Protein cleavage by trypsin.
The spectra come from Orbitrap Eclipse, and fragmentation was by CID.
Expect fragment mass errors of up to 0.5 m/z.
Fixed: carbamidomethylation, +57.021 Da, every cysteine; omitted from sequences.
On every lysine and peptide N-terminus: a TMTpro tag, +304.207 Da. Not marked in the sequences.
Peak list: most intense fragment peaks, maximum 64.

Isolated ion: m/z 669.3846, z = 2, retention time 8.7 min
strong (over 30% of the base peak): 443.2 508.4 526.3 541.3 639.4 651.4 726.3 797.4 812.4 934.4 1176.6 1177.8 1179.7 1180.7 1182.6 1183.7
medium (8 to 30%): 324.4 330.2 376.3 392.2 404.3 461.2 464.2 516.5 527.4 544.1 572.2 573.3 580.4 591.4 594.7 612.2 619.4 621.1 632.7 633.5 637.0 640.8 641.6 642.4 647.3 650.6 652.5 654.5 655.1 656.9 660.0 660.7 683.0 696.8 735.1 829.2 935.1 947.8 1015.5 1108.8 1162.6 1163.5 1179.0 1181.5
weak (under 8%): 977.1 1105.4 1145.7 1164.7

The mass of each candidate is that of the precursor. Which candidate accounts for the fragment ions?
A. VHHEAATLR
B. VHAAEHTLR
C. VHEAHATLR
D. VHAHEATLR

B
Matched b and y ions stand at 7 for A, 11 for B, 6 for C and 8 for D.

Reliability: very high, 98%
Fragment annotation:
526.3 y4
726.3 y6
797.4 y7
934.4 y8
404.3 b1
541.3 b2
812.4 b5
1163.5 b8
1145.7 b8-H2O
376.3 a1
527.4 y4 isotope